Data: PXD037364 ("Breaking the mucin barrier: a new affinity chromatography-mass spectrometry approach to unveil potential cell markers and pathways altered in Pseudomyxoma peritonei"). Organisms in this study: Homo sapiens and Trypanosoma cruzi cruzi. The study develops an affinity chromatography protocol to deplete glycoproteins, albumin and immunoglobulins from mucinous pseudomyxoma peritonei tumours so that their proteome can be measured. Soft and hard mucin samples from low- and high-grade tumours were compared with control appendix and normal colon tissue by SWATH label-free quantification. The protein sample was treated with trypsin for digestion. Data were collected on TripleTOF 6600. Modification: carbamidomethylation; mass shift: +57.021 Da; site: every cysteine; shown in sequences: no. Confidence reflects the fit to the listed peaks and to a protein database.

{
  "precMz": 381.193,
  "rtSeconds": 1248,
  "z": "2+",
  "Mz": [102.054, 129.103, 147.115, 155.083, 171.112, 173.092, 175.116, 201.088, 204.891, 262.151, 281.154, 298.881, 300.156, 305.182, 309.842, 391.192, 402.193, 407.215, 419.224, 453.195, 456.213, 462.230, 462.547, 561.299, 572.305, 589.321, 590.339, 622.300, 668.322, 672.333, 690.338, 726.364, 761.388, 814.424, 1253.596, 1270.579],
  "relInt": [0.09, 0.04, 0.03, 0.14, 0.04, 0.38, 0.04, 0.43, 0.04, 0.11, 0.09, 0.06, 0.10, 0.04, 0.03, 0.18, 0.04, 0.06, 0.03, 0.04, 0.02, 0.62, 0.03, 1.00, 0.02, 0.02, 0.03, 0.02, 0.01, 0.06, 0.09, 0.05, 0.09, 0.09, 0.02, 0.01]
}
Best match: AEVAESR
Confidence in the match: 99%
Calculated mass: 760.3715 Da; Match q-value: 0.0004; Order not shown by the fragments: none
Interpreted peaks:
m/z 102.054: Imm-E
m/z 171.112: int VA
m/z 173.092: a2
m/z 175.116: y1
m/z 201.088: b2
m/z 262.151: y2
m/z 281.154: y5^2+
m/z 300.156: b3
m/z 391.192: y3
m/z 462.230: y4
m/z 561.299: y5
m/z 672.333: y6-H2O
m/z 690.338: y6